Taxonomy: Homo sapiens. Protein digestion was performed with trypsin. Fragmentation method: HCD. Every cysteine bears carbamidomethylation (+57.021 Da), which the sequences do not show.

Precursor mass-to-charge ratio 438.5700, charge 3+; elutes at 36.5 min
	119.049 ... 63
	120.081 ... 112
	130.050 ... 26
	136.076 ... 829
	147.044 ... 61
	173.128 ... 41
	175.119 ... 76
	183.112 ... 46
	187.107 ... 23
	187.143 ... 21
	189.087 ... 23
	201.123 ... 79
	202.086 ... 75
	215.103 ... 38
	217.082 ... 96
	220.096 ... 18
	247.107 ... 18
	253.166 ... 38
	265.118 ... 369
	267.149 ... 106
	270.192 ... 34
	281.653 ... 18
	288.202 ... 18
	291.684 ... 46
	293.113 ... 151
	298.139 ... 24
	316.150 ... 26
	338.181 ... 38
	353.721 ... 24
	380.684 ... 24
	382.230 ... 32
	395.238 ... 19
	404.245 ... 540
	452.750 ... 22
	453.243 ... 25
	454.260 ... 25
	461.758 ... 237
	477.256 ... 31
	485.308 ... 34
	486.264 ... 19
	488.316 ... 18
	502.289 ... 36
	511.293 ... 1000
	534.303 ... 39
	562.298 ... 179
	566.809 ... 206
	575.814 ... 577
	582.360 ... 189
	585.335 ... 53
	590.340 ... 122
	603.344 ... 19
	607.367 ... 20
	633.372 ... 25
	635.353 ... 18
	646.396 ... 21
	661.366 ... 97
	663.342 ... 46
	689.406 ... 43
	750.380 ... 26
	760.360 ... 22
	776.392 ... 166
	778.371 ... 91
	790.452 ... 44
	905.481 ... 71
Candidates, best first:
1. YEVDTVLRYR (very likely, 90%)
Chemical formula: C59H92N16O18 | Share of listed intensity explained: 74% | Cleavages seen: 8 of 9 | Protein's organism: Homo sapiens | Precursor neutral mass: 1312.688 Da
Ions assigned: 175.119 (y1) | 338.181 (y2) | 607.367 (y4) | 353.721 (y5++) | 404.245 (y6++) | 461.758 (y7++) | 511.293 (y8++) | 575.814 (y9++) | 293.113 (b2) | 477.256 (y3-NH3) | 590.340 (y4-NH3) | 689.406 (y5-NH3) | 790.452 (y6-NH3) | 395.238 (y6-H2O++) | 905.481 (y7-NH3) | 452.750 (y7-H2O++) | 453.243 (y7-NH3++) | 502.289 (y8-H2O++) | 566.809 (y9-H2O++) | 265.118 (a2) | 173.128 (internal TV-CO) | 183.112 (internal TV-H2O) | 187.107 (internal VD-CO) | 189.087 (internal DT-CO) | 201.123 (internal TV) | 215.103 (internal VD) | 217.082 (internal DT) | 270.192 (internal LR) | 298.139 (internal VDT-H2O) | 316.150 (internal VDT) | 136.076 (imm(Y))